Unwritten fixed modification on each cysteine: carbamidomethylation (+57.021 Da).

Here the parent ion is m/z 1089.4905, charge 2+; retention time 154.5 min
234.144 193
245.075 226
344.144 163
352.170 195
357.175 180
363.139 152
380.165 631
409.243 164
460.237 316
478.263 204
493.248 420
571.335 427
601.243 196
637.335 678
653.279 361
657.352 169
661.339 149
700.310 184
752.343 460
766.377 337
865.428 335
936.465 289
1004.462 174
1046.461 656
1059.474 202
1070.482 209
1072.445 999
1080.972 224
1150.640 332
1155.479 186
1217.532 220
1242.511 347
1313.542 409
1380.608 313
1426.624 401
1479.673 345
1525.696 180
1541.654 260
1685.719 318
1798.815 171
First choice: [+43.0058]-QAHLCVLASNCDEPMYVK 0.99
Calculated mass: 2176.9704 Da
Precursor error: -1.8 ppm
Bond coverage: 10 of 17
Taxon: Homo sapiens
Neutral mass: 2176.966 Da
Residues the ladder does not order: Q1-H3, N10-D12, P14-M15, Y16-K18
Peak labels: 409.243 (y3+), 637.335 (y5+), 766.377 (y6+), 1155.479 (y9+), 1242.511 (y10+), 1313.542 (y11+), 1426.624 (y12+), 1525.696 (y13+), 1685.719 (y14+), 1798.815 (y15+), 380.165 (b3+), 493.248 (b4+), 653.279 (b5+), 752.343 (b6+), 865.428 (b7+), 936.465 (b8+), 1541.654 (b13+), 363.139 (b3-NH3+), 352.170 (a3+), 1080.972 (parent-NH3++), 245.075 (DE internal)

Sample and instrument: Taxon: Homo sapiens. Sample details: material: glioblastoma cell line cells. Fragmentation used: HCD.